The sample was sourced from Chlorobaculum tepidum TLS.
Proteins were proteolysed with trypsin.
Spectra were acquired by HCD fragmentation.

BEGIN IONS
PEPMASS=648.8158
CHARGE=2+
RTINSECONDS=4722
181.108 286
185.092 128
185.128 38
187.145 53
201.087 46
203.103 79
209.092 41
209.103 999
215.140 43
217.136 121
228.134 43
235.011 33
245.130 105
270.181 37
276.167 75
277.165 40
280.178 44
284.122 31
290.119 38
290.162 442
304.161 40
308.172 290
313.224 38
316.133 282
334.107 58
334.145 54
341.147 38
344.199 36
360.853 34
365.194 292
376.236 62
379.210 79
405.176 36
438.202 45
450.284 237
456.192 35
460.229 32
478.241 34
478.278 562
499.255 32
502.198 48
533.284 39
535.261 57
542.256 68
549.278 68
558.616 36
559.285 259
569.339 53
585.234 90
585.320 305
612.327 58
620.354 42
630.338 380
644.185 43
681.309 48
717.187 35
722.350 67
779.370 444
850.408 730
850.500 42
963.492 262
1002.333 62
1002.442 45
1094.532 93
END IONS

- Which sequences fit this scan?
  TTMIAGYPGETR - 99%

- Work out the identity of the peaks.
  185.092 b2-H2O, 203.103 b2, 276.167 y2, 316.133 b3-H2O, 334.145 b3, 542.256 y5-NH3, 559.285 y5, 722.350 y6, 779.370 y7, 850.408 y8, 963.492 y9, 1094.532 y10

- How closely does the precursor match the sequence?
  The calculated m/z comes out at 648.8163, for an error of -0.7 ppm.

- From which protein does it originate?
  Ribosomal protein uS12 methylthiotransferase RimO (rimO, Q8KCL7), residues 293 to 304.

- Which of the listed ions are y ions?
  y2, y5, y6, y7, y8, y9 and y10.